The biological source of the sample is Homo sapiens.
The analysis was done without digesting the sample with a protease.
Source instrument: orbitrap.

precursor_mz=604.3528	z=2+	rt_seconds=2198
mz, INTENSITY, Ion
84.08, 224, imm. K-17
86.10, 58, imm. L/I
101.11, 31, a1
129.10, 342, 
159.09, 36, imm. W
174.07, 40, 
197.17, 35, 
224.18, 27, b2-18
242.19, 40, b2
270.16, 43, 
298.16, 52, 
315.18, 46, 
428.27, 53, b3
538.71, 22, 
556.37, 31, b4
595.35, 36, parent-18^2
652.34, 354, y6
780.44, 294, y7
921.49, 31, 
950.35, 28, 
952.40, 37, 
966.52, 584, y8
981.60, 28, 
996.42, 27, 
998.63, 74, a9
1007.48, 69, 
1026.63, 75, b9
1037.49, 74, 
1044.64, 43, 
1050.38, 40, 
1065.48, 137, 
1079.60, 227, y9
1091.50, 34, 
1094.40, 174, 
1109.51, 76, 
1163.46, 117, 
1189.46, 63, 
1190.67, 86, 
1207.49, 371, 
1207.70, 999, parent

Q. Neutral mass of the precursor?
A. 1206.691 Da, obtained as 2 × (m/z − 1.00728).

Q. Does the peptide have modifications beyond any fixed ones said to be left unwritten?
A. No, none.

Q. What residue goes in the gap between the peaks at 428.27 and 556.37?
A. The spacing comes out at 128.10. That corresponds to lysine (K), residue mass 128.09.

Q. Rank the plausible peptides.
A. KLWKGARSVY [secure]

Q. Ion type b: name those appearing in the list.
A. b2, b3, b4 and b9.

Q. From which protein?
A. E3 ubiquitin-protein ligase UBR2 (UBR2, Q8IWV8), residues 361 to 370.

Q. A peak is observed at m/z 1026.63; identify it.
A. What appears at m/z 1026.63 is b9, namely the first 9 residues (KLWKGARSV), charge 1+.